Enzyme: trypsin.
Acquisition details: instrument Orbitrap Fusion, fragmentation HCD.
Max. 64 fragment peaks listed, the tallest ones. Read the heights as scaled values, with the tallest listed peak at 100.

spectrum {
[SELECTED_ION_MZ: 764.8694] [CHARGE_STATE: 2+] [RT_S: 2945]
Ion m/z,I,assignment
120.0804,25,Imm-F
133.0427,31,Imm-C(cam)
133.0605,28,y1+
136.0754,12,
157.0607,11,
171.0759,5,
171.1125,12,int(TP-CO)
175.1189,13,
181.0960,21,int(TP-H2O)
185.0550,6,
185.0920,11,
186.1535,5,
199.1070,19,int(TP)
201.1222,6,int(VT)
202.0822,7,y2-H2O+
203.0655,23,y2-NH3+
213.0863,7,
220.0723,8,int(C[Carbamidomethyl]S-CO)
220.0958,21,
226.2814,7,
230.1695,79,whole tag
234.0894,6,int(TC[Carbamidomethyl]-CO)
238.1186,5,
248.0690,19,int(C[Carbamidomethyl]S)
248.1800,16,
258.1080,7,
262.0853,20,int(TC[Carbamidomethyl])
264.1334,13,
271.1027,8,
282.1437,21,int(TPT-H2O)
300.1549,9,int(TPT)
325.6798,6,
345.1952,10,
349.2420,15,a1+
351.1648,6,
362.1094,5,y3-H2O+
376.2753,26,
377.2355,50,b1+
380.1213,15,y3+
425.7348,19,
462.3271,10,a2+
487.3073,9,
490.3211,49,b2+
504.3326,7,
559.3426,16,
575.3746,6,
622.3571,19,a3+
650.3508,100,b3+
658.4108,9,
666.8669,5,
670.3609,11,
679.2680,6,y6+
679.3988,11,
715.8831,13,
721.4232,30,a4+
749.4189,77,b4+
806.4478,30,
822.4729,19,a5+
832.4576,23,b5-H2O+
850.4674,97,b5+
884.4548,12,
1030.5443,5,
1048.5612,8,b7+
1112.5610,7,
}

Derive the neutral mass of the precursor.
The calculation (m/z − 1.00728) × 2 returns 1527.724 Da.

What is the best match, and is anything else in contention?
#1 [TMT6plex]-FIC[Carbamidomethyl]VTPTTC[Carbamidomethyl]SN (99%)

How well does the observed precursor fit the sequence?
Theoretical m/z = 764.8705, thus error = -1.4 ppm.

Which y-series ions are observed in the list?
y1, y3 and y6.

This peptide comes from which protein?
Signal transducer and activator of transcription 3 (STAT3, P40763), residues 710 to 720.

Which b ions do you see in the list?
b1, b2, b3, b4, b5 and b7.